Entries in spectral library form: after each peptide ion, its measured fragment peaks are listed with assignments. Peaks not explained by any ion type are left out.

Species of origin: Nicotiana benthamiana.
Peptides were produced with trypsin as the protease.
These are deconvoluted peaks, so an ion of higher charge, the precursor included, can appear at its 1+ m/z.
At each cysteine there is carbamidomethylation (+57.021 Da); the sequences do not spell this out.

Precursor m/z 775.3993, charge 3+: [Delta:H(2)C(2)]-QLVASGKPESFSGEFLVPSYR
101.071	4	immonium Q
102.055	5	immonium E
120.081	32	immonium F
127.086	14	a1
136.076	7	immonium Y
155.081	3	b1
171.113	3	int VA
175.119	8	y1
185.165	4	int LV-CO
186.124	13	int GK
187.071	3	int GE
213.160	3	int LV
227.103	6	int PE
233.165	5	int FL-CO
240.170	44	a2
251.139	7	b2-NH3
261.160	6	int FL
268.165	54	b2
273.156	7	int SGK
274.103	3	int SGE
284.160	3	int VPS
284.197	5	int LVA
339.239	7	a3
344.193	4	int ASGK
350.207	8	b3-NH3
367.234	16	b3
421.244	5	b4-NH3
438.270	5	b4
505.239	4	y4-NH3
522.267	100	y4
621.335	36	y5
734.420	30	y6
881.487	27	y7
1020.015	3	y19-H2O²⁺
1067.553	20	y9
1154.585	20	y10
1301.653	6	y11
1388.684	9	y12
1426.685	10	b14-NH3
1443.712	15	b14
1517.739	3	y13
1590.780	5	b15
1614.779	53	y14
1742.878	4	y15
1799.899	8	y16
1886.926	19	y17
1957.964	50	y18
2057.032	58	y19
Reliability: 85%

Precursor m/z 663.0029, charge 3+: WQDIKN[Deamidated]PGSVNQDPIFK
101.071	10	immonium Q
120.081	37	immonium F
129.102	61	y1-H2O
130.086	15	y1-NH3
147.113	40	y1
159.092	100	immonium W
270.107	8	int N[Deamidated]PG
294.181	36	y2
298.119	13	b2-NH3
315.146	12	b2
357.212	8	int DIK
504.318	86	y4
619.345	10	y5
747.404	11	y6
769.350	8	b6-NH3
786.377	10	b6
861.446	35	y7
900.955	9	y16²⁺
960.515	9	y8
1047.541	17	y9
1104.562	8	y10
1201.619	25	y11
1316.653	14	y12
1444.745	12	y13
1557.828	13	y14
1672.860	18	y15
1783.889	34	y16-NH3
Reliability: 99%